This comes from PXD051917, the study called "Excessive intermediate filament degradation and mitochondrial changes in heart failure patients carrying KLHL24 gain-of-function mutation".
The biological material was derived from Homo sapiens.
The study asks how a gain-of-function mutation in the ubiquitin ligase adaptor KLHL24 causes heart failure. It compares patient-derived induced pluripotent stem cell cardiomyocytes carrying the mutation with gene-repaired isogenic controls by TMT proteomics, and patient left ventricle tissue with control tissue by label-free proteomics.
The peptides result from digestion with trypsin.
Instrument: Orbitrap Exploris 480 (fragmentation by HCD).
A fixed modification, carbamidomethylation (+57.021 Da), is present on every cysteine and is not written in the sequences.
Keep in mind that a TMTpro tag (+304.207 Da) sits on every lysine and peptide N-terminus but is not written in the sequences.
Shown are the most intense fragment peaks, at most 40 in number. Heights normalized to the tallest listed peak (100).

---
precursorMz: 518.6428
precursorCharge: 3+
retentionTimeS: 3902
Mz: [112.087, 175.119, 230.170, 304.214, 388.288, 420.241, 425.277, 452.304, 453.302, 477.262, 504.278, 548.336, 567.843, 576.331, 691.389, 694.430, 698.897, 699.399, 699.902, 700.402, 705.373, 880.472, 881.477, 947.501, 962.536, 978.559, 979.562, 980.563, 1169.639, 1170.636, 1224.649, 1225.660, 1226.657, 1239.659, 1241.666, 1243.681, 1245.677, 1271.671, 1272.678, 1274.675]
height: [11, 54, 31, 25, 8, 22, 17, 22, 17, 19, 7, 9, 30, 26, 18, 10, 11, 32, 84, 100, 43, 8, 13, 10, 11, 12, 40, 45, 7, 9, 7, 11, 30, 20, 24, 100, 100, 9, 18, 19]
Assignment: DGVEIEKR (confident, 99%)
Mods: only the fixed ones | Cleavages seen: 6 of 7 | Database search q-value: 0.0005 | From protein: Titin (TTN, Q8WZ42) | Observed mass: 1552.907 Da
Ions assigned:
- imm. R-NH3, 112.09
- y1+, 175.12
- y2++, 304.21
- b1+, 420.24
- y4++, 425.28
- b2+, 477.26
- a3+, 548.34
- y7++, 567.84
- b3+, 576.33
- b4+, 705.37
- b6+, 947.50